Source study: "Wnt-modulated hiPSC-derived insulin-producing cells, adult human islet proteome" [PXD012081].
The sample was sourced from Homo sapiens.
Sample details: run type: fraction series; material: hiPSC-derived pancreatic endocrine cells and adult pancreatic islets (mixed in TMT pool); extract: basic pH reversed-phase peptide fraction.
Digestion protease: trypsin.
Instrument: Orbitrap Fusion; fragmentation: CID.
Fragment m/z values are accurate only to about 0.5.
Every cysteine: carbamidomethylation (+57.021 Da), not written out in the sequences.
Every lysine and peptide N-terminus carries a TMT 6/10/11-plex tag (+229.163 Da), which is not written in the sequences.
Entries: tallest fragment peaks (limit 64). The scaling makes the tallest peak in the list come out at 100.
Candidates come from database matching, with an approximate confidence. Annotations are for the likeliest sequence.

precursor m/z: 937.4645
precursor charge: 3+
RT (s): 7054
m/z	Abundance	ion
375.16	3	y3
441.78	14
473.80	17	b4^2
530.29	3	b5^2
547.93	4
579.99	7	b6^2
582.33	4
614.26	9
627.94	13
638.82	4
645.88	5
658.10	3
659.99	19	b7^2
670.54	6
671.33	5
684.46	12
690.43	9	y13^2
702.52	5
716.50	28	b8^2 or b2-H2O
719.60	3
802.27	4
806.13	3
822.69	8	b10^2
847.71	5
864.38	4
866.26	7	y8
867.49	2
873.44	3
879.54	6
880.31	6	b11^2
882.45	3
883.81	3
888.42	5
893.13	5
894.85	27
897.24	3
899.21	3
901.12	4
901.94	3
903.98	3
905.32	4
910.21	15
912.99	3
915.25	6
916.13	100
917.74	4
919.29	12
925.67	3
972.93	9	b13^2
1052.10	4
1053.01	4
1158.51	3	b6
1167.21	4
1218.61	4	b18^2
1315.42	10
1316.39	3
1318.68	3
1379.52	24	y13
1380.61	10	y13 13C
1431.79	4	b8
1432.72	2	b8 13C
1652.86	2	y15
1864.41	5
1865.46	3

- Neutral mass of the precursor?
  Applying (m/z − 1.00728) × 3 yields 2809.372 Da.

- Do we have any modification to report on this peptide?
  Yes, modified as follows: oxidation on M1 and oxidation on M14.

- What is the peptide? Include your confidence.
  #1 M[Oxidation]KPDIVCIPDDADM[Oxidation]GTADSLR | almost certain

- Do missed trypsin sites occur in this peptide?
  Missed cleavages: none.

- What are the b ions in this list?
  b4, b5, b6, b7, b8, b10, b11, b13 and b18.

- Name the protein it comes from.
  Translation initiation factor eIF2B subunit gamma (EIF2B3, Q9NR50), residues 71 to 91.

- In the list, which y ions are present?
  y3, y8, y13 and y15.